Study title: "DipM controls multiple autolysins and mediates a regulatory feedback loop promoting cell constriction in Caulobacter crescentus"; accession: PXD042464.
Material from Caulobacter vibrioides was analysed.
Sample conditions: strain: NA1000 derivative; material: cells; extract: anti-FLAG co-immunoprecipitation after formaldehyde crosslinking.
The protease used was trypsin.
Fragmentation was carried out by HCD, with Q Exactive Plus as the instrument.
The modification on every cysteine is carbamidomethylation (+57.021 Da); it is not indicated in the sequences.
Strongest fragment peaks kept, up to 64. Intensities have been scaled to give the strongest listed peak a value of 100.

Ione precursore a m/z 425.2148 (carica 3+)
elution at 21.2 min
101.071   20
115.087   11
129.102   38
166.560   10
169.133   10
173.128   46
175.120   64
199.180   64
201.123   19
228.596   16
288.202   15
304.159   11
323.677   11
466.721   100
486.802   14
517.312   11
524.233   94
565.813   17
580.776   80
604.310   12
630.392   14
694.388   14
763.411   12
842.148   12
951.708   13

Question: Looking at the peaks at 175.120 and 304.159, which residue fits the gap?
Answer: The gap comes to 129.039. The residue that fits is glutamate (E), residue mass 129.043.

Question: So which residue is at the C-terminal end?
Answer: Residue: arginine (R).

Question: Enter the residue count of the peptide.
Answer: Residues: 10.

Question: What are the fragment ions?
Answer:
y(7)(2+)	466.721
y(8)(2+)	524.233
y(9)(2+)	580.776
a(2)	199.180
y(1)	175.120
y(4)(2+)	323.677
y(2)	304.159

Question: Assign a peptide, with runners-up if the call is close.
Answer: LLDNGDRWER, probability 99%

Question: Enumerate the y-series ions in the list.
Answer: y1, y2, y4, y7, y8 and y9.

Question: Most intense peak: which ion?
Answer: m/z 466.721 is y(7)(2+): the last 7 residues (NGDRWER), charge 2+.